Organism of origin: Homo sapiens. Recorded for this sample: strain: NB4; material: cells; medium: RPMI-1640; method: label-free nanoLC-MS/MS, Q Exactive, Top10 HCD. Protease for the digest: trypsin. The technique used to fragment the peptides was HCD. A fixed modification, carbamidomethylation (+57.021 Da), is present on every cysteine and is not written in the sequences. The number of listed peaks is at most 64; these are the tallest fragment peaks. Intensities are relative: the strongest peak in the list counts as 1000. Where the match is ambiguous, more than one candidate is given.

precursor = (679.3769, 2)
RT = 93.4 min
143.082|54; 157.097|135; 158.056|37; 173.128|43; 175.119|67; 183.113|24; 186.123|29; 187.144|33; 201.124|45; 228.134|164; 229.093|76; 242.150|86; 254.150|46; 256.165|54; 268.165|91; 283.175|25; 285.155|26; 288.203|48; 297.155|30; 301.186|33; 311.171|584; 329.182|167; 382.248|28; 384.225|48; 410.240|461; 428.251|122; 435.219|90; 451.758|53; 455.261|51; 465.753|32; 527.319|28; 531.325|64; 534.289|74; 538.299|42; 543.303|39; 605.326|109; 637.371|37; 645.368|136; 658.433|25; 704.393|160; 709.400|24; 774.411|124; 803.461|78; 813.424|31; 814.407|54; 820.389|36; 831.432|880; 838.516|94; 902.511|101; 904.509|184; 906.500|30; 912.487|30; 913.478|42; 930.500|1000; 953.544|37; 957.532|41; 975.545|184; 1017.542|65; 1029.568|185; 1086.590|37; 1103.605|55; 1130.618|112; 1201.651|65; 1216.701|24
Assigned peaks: 157.10 = b1 | 173.13 = internal TV-CO | 175.12 = y1 | 183.11 = internal TV-H2O | 201.12 = internal TV | 228.13 = b2 | 256.17 = internal VVG | 288.20 = y2 | 301.19 = a3 | 311.17 = b3-H2O | 329.18 = b3 | 410.24 = b4-H2O | 428.25 = b4 | 465.75 = y9(2+) | 527.32 = b5 | 531.33 = y5 | 645.37 = y6 | 774.41 = y7 | 813.42 = y8-H2O | 814.41 = y8-NH3 | 831.43 = y8 | 912.49 = y9-H2O | 913.48 = y9-NH3 | 930.50 = y9 | 1029.57 = y10 | 1130.62 = y11 | 1201.65 = y12
Top candidate: (carb)-LATVVGENGSVLR
ID confidence: 99%
Mods: carbamylation on the N-terminus
Monoisotopic mass: 1356.7361 Da
Precursor mass error: +2.3 ppm
Intensity explained: 67%
Bond coverage: 10 of 12
Observed mass: 1356.739 Da
Order not fixed by the main ion series: G9-V11